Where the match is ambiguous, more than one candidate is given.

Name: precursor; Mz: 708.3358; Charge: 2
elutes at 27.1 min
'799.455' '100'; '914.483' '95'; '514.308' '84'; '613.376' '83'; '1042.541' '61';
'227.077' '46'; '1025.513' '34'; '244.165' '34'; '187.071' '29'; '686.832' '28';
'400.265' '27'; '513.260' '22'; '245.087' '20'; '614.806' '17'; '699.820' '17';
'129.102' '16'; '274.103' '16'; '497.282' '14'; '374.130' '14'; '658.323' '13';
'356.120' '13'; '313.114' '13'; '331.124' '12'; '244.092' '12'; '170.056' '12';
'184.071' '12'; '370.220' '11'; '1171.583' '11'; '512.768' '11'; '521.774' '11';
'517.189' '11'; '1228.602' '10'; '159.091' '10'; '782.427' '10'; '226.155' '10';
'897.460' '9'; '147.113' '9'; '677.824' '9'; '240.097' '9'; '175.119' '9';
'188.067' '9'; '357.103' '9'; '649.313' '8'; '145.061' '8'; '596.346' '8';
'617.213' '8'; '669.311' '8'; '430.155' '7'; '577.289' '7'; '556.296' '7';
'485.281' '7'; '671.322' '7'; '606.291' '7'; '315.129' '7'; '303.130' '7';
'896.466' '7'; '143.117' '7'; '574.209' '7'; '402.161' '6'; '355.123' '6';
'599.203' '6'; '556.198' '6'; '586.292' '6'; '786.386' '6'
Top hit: (+43.01)-GSGEQDWVNRPK - firm
Formula: C59H90N20O21; Intensity explained: 85%; Measured neutral mass: 1414.657 Da
Peak assignments:
'799.455' '100' (y6); '914.483' '95' (y7); '514.308' '84' (y4); '613.376' '83' (y5); '1042.541' '61' (y8);
'227.077' '46' (b3-H2O); '1025.513' '34' (y8-NH3); '244.165' '34' (y2); '187.071' '29' (int GE); '686.832' '28' (?);
'400.265' '27' (y3); '513.260' '22' (y8-NH3^2); '245.087' '20' (b3); '614.806' '17' (y10^2); '699.820' '17' (parent-NH3^2);
'129.102' '16' (y1-H2O); '274.103' '16' (int SGE); '497.282' '14' (y4-NH3); '374.130' '14' (b4); '658.323' '13' (y11^2);
'356.120' '13' (b4-H2O); '313.114' '13' (?); '331.124' '12' (?); '244.092' '12' (int QD); '170.056' '12' (b2-H2O);
'184.071' '12' (?); '370.220' '11' (int VNR); '1171.583' '11' (y9); '512.768' '11' (y8-H2O^2); '521.774' '11' (y8^2);
'517.189' '11' (?); '1228.602' '10' (y10); '159.091' '10' (immonium W); '782.427' '10' (y6-NH3); '226.155' '10' (y2-H2O);
'897.460' '9' (y7-NH3); '147.113' '9' (y1); '677.824' '9' (?); '240.097' '9' (?); '175.119' '9' (?);
'188.067' '9' (b2); '357.103' '9' (?); '649.313' '8' (y11-H2O^2); '145.061' '8' (int SG); '596.346' '8' (y5-NH3);
'617.213' '8' (b6); '669.311' '8' (?); '430.155' '7' (int GEQD); '577.289' '7' (y9-H2O^2); '556.296' '7' (int WVNR);
'485.281' '7' (?); '671.322' '7' (?); '606.291' '7' (y10-NH3^2); '315.129' '7' (int GEQ); '303.130' '7' (?);
'896.466' '7' (y7-H2O); '143.117' '7' (?); '574.209' '7' (?); '402.161' '6' (int SGEQ); '355.123' '6' (?);
'599.203' '6' (b6-H2O); '556.198' '6' (?); '586.292' '6' (y9^2); '786.386' '6' (?)

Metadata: Biological source: Homo sapiens. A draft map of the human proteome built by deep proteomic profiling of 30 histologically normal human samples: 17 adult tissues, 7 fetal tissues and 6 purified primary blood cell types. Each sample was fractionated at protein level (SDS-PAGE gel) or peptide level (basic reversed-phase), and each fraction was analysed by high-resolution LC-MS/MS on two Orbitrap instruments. Sample details: clinical group: histologically normal; time: fetal; material: testis; extract: basic reversed-phase peptide fractionation; method: basic reversed-phase fractionation, LTQ Orbitrap Elite; fraction: 08. The digest was prepared with trypsin. Method used for fragmentation: HCD.